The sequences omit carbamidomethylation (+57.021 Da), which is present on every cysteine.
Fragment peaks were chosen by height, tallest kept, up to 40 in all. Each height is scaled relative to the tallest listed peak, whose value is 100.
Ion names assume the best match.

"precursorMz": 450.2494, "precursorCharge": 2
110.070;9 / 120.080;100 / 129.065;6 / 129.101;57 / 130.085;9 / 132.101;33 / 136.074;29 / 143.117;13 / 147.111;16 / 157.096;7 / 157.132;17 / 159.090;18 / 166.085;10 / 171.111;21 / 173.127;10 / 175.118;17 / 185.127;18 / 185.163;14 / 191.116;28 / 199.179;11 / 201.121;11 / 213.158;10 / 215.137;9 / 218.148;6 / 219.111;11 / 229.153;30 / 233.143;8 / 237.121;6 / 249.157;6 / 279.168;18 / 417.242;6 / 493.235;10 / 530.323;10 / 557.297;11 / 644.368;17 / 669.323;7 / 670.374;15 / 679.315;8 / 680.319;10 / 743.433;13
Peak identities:
| m/z | ion |
|---|---|
| 120.08 | immonium F |
| 132.10 | y1 |
| 136.07 | immonium Y |
| 213.16 | y2-H2O |
| 669.32 | b5 |
Assignment: KFYTEVL
Estimated confidence: possible, 40%
Other possibilities: none of these, possible, 60%
Observed mass: 898.484 Da

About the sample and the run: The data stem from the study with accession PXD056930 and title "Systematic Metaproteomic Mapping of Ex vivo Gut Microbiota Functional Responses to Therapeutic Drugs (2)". Sample details: organism: human gut metagenome; material: feces (ex vivo cultured gut microbiota). Cleaved with trypsin. MS2 spectra: HCD, acquired on Orbitrap Exploris 480.